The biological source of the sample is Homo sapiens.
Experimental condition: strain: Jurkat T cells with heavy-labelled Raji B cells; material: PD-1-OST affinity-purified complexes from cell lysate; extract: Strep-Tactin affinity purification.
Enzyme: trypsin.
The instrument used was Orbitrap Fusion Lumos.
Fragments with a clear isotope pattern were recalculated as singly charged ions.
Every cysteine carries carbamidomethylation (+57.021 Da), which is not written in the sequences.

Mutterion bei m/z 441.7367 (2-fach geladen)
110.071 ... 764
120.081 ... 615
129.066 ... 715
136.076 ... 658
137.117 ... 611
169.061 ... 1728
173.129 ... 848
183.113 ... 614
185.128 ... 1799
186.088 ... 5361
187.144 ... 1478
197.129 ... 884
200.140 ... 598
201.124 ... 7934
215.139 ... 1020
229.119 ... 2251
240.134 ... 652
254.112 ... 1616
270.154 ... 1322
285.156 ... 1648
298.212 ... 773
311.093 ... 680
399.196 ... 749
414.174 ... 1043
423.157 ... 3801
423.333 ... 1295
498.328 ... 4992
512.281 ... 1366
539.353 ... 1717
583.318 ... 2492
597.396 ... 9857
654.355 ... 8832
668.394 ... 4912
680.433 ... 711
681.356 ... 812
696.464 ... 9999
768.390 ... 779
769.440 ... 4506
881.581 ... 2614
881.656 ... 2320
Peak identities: 270.154 [y2 +DK(+8)]; 399.196 [y3 +E]; 512.281 [y4 +L]; 583.318 [y5 +A]; 654.355 [y6 +A]; 229.119 [b2 +DL]; 137.117 [y1-H2O]; 201.124 [a2]
Matches: {"DLAALEDK(+8)": "99%"}
Modifications: a heavy SILAC label on K8; Theoretical neutral mass: 881.4586 Da; Precursor error: +0.3 ppm; Share of listed intensity explained: 26%; Bond coverage: 5 of 7; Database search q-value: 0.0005; Neutral mass: 881.459 Da